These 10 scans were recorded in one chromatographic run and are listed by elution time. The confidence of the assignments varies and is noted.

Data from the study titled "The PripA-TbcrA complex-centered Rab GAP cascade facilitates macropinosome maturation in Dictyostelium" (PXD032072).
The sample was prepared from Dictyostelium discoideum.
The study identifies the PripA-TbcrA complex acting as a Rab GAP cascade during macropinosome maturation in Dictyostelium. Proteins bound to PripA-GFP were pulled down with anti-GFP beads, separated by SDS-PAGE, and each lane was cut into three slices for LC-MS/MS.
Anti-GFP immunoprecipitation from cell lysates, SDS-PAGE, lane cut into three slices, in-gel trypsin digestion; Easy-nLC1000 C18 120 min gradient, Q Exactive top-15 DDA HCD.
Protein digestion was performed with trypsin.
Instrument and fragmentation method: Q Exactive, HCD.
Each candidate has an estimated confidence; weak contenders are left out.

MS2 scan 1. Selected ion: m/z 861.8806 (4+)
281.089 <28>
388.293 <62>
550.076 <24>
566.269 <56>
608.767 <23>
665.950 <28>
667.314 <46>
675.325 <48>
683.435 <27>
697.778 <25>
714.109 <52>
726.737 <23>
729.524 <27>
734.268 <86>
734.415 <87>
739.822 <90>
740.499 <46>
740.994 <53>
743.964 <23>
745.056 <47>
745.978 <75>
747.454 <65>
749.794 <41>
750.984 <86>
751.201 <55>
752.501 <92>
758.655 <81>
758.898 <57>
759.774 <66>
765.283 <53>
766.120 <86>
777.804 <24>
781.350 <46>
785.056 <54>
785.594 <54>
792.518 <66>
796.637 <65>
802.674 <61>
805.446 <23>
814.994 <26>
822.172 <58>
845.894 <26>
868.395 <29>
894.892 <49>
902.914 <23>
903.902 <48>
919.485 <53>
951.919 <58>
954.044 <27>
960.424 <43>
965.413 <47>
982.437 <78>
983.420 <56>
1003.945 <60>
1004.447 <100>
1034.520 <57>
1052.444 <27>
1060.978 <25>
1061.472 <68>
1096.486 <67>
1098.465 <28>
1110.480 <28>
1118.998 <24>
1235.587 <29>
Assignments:
ion	m/z
y3	388.293
y7	805.446
y8	919.485
y15(2+)	845.894
y16(2+)	902.914
y17(2+)	960.424
y18(2+)	1003.945
y19(2+)	1060.978
b7	566.269
b8	667.314
b10	868.395
b11	982.437
b12	1096.486
y17-NH3(2+)	951.919
y19-NH3(2+)	1052.444
b11-NH3	965.413
y18(2+)+i	1004.447
Rank 1: GGGSGIHTNSNNNNNSN(+0.98)NNNNNSNNNSNTDKIK (possible, 50%); or GGGSGIHTNSNNNNNSNNNNNNSNN(+0.98)NSNTDKIK (unlikely, 20%)
Positional isomers that this scan does not fully resolve.

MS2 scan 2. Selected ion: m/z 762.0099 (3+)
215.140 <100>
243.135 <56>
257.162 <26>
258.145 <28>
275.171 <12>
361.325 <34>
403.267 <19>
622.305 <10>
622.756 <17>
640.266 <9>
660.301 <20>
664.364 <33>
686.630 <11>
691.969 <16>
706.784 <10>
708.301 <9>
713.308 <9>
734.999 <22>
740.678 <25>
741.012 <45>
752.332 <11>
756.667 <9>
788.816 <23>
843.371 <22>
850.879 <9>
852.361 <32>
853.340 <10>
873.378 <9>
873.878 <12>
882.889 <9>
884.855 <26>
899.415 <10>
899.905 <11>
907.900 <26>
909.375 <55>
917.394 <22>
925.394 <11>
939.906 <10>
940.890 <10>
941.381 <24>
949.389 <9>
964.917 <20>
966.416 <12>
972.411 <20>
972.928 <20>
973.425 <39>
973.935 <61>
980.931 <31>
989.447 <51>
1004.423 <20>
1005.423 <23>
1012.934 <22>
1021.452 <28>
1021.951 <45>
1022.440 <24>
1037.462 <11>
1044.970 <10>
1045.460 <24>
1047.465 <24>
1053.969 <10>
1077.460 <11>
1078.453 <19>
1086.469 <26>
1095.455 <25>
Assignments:
ion	m/z
y2	275.171
y3	403.267
y14(2+)	882.889
y15(2+)	939.906
b2	243.135
b8	1021.452
b15(2+)	941.381
b16(2+)	1005.423
y2-H2O	257.162
y2-NH3	258.145
y14-H2O(2+)	873.878
y16-NH3(2+)	1012.934
y17-NH3(2+)	1077.460
b8-NH3	1004.423
a2	215.140
prec-CH4SO(3+)	740.678
prec-CH4SO(3+)+i	741.012
Rank 1: LEYNYNSHNVYIM(+15.99)ADKQK, carrying a calcium ion in place of two protons (+37.947 Da) at an undetermined site (unlikely, 35%)

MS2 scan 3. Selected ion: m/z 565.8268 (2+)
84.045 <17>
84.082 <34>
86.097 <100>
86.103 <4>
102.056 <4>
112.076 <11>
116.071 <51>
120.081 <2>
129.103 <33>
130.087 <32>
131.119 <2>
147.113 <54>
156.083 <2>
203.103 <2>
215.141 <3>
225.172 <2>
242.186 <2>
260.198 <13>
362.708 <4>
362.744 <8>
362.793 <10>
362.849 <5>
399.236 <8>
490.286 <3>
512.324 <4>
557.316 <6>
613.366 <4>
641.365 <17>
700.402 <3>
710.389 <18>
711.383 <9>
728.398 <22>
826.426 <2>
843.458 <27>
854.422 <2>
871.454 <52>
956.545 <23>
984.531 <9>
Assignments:
ion	m/z
y1	147.113
y2	260.198
y4	490.286
b3	399.236
b4	512.324
b5	641.365
b6	728.398
b7	871.454
b8	984.531
y1-H2O	129.103
y1-NH3	130.087
y2-H2O	242.186
b6-H2O	710.389
b7-NH3	854.422
a5	613.366
a6	700.402
a7	843.458
a8	956.545
prec-NH3(2+)	557.316
immonium E-H2O	84.045
immonium K-NH3	84.082
immonium L/I	86.097
immonium E	102.056
Rank 1: RLEIESE(+14.02)IK (probable, 90%)

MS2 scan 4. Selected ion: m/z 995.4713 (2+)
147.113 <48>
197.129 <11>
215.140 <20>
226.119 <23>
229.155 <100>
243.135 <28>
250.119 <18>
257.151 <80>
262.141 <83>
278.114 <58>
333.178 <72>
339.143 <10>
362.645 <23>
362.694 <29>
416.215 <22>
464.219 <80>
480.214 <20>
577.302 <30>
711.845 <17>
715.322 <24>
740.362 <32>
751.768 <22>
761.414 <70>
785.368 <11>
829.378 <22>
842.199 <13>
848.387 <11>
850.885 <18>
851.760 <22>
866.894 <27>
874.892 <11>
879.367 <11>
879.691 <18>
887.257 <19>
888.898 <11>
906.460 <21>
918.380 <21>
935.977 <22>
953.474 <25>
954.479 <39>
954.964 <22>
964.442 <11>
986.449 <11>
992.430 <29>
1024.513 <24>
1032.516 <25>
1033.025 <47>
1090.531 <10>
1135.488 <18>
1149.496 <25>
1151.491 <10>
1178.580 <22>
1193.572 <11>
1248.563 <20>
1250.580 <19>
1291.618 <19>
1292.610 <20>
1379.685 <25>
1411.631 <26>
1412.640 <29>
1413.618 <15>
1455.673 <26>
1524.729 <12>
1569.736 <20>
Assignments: none
Rank 1: unidentified

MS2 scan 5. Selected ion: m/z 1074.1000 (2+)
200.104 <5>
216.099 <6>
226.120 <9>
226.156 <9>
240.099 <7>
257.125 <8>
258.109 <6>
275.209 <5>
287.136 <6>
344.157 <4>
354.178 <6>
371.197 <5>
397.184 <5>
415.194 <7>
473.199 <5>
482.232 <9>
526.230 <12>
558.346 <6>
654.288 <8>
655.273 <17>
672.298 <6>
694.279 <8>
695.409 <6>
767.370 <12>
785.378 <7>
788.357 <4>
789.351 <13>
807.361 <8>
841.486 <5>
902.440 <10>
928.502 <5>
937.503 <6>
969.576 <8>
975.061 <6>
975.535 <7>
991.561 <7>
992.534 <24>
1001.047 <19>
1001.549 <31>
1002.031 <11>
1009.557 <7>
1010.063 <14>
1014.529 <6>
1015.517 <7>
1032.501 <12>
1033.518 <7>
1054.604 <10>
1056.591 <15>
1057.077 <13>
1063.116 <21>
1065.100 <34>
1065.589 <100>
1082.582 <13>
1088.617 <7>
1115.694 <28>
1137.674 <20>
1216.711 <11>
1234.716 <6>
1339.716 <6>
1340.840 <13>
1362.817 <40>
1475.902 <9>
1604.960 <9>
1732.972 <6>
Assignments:
ion	m/z
y2	275.209
y6	695.409
y10	1115.694
y10(2+)	558.346
y12	1340.840
y14	1604.960
y18(2+)	1010.063
b2	200.104
b3	287.136
b4	415.194
b6	694.279
b7	807.361
b9	1032.501
b12	1339.716
b18(2+)	1001.047
y18-NH3(2+)	1001.549
b4-H2O	397.184
b5-NH3	526.230
b7-H2O	789.351
b18-NH3(2+)	992.534
prec-H2O(2+)	1065.100
prec-NH3(2+)	1065.589
SQ internal	216.099
PK internal	226.156
QQ internal	257.125
SQQ internal	344.157
Rank 1: QASQQELPKPPILSGYLKK with a sodium ion in place of a proton (+21.982 Da) (unlocalised) (probable, 90%)

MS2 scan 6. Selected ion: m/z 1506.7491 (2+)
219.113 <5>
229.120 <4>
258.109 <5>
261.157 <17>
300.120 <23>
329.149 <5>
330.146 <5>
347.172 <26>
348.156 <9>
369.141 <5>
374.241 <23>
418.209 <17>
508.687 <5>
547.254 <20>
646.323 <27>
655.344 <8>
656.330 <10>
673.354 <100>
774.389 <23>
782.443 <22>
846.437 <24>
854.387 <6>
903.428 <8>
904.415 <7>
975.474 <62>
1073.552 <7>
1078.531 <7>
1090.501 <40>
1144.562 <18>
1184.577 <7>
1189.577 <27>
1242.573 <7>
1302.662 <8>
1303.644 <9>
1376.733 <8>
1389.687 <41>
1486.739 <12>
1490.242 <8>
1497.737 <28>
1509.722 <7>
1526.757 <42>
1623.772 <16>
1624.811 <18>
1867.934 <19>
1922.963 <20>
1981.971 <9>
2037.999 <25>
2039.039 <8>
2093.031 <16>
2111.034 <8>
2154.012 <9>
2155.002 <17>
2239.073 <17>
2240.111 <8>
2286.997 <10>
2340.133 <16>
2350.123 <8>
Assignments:
ion	m/z
y2	261.157
y3	374.241
y6	673.354
y9	975.474
y10	1090.501
y11	1189.577
y12	1302.662
y13	1389.687
y14	1526.757
y18	1981.971
b3	347.172
b4	418.209
b5	547.254
b6	646.323
b7	774.389
b8	903.428
b10	1144.562
b13	1486.739
b14	1623.772
b17	1922.963
b18	2037.999
b20	2239.073
b21	2340.133
y6-H2O	655.344
y6-NH3	656.330
y14-NH3	1509.722
y19-NH3	2093.031
y21-NH3	2350.123
b3-NH3	330.146
b11-NH3	1242.573
prec-H2O(2+)	1497.737
FA internal	219.113
EV internal	229.120
QE internal	258.109
PSD internal	300.120
FAE internal	348.156
Rank 1: AQFAEVQEQLN(+0.98)QVHSLVDSNTPSDLNK (likely, 80%); or AQFAEVQEQ(+0.98)LNQVHSLVDSNTPSDLNK (unlikely, 5%)
Positional isomers that this scan does not fully resolve.

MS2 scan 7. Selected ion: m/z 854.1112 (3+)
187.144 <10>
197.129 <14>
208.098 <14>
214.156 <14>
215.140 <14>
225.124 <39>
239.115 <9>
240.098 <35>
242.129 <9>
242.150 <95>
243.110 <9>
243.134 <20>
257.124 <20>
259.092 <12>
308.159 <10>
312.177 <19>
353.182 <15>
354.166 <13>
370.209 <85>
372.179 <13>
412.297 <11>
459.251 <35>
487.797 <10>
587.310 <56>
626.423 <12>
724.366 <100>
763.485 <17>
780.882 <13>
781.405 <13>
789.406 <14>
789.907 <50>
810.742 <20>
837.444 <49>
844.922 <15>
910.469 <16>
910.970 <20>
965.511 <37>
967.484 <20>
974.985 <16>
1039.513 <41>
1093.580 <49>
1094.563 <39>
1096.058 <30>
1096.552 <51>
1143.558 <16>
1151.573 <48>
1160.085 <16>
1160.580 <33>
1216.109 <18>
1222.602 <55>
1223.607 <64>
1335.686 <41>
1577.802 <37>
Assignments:
ion	m/z
y2	312.177
y3	459.251
y4	587.310
y5	724.366
y6	837.444
y7	965.511
y8	1093.580
y9	1222.602
y10	1335.686
y12	1577.802
y12(2+)	789.406
y14(2+)	910.469
y15(2+)	974.985
y16(2+)	1039.513
y17(2+)	1096.058
y18(2+)	1160.085
b2	242.150
b3	370.209
y5-NH3(2+)	354.166
y12-NH3(2+)	780.882
y13-H2O(2+)	844.922
y18-NH3(2+)	1151.573
b2-NH3	225.124
b3-NH3	353.182
a2	214.156
IE-CO internal	215.140
NQ internal	243.110
IE internal	243.134
QQ internal	257.124
EE internal	259.092
IEE internal	372.179
y14(2+)+i	910.970
y17(2+)+i	1096.552
y18(2+)+i	1160.580
y9+i	1223.607
Rank 1: IQQIEELENQLEQQLHQFHR (likely, 75%)

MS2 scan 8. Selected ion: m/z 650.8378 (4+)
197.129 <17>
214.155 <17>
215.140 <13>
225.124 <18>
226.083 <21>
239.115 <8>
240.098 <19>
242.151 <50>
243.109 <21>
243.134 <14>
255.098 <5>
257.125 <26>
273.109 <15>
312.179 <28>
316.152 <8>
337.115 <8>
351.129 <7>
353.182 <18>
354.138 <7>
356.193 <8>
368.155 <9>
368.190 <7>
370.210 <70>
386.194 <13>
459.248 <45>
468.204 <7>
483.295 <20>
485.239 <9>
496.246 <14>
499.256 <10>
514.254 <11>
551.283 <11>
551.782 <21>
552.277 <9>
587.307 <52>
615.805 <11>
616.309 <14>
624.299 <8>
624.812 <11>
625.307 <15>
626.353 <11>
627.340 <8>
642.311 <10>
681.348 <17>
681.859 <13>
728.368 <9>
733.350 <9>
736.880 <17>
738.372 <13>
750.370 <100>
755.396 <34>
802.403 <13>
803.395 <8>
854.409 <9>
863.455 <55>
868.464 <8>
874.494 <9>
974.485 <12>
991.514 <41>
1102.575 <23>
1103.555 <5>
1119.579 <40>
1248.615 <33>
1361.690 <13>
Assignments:
ion	m/z
y2	312.179
y3	459.248
y4	587.307
y5	750.370
y6	863.455
y7	991.514
y8	1119.579
y9	1248.615
y9(2+)	624.812
y10	1361.690
y10(2+)	681.348
y12(2+)	802.403
b2	242.151
b3	370.210
b4	483.295
b5	626.353
b6	755.396
y5-NH3	733.350
y7-NH3	974.485
y8-NH3(2+)	551.782
y9-H2O(2+)	615.805
b2-NH3	225.124
b3-NH3	353.182
b6-NH3	738.372
a2	214.155
EL-CO internal	215.140
NQ internal	243.109
EL internal	243.134
E(+14.02)E-H2O internal	255.098
QQ internal	257.125
E(+14.02)E internal	273.109
NQL internal	356.193
IE(+14.02)E internal	386.194
LENQ internal	485.239
QLEQ internal	499.256
QIE(+14.02)E internal	514.254
y9-H2O(2+)+i	616.309
Rank 1: IQQIE(+14.02)ELENQLEQQLYQFHR (likely, 80%); or IQQIEE(+14.02)LENQLEQQLYQFHR (unlikely, 5%)
Positional isomers that this scan does not fully resolve.

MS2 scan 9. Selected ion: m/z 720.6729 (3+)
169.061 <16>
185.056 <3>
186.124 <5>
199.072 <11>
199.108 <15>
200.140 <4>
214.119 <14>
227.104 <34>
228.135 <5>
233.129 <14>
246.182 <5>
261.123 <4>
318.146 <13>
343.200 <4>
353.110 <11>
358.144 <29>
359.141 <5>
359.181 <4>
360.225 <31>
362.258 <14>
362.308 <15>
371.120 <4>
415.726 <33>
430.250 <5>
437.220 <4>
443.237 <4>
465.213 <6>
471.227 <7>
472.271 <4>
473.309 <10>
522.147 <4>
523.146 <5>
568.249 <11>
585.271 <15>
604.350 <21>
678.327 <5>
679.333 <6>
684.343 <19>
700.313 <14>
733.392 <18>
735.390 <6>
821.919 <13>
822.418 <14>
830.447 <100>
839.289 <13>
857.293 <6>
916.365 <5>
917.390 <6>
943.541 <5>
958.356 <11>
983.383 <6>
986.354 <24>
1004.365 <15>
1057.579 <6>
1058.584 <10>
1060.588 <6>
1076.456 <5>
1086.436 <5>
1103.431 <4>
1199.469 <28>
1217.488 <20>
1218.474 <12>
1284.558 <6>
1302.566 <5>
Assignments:
ion	m/z
y2	246.182
y3	360.225
y4	473.309
y5	604.350
y6	733.392
y7	830.447
y7(2+)	415.726
y8	943.541
y8(2+)	472.271
y9	1057.579
b8	857.293
b9	1004.365
b10	1103.431
b11	1217.488
y3-NH3	343.200
b5-H2O	522.147
b8-H2O	839.289
b9-H2O	986.354
b11-H2O	1199.469
VN-CO internal	186.124
EP-CO internal	199.108
NL-CO internal	200.140
VN internal	214.119
EP internal	227.104
NL internal	228.135
PY-CO internal	233.129
PY internal	261.123
PYG internal	318.146
PEM internal	358.144
PYGF internal	465.213
LPEM internal	471.227
PEMIN internal	585.271
PYGFVN internal	678.327
PEMINV internal	684.343
Rank 1: EGDSEPYGFVNLPEMINVK plus a sodium ion in place of a proton (+21.982 Da), site not determined (probable, 90%)

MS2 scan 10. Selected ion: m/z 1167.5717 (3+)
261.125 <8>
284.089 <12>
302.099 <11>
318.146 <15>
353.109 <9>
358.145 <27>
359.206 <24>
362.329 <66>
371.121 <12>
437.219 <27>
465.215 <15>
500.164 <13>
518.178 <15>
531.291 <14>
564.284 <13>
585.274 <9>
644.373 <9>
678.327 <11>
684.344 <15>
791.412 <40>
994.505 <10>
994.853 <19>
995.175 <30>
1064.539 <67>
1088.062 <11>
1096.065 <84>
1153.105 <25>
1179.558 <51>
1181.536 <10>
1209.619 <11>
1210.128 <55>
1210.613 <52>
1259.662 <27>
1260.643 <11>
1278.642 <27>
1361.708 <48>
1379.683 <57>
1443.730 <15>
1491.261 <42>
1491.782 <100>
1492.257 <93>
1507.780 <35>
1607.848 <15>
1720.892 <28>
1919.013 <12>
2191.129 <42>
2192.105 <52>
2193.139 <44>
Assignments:
ion	m/z
y3	359.206
y5	531.291
y6	644.373
y10	1064.539
y11	1179.558
y12	1278.642
y13	1379.683
y14	1507.780
y16	1720.892
y20	2191.129
y20(2+)	1096.065
y22(2+)	1209.619
y27(2+)	1491.261
b3	302.099
b5	518.178
b3-H2O	284.089
b4-H2O	371.121
b5-H2O	500.164
PYG internal	318.146
PEM internal	358.145
PYGF internal	465.215
PYGFV internal	564.284
PEMIN internal	585.274
PYGFVN internal	678.327
PEMINV internal	684.344
y22(2+)+i	1210.128
Rank 1: EGDSEPYGFVNLPEMINVKTVDSGFELATPSR selected as M+2 (likely, 65%); or EGDSEPYGFVN(+0.98)LPEMINVKTVDSGFELATPSR selected as M+1 (unlikely, 25%)
The extra dalton could be deamidation or an isotope peak.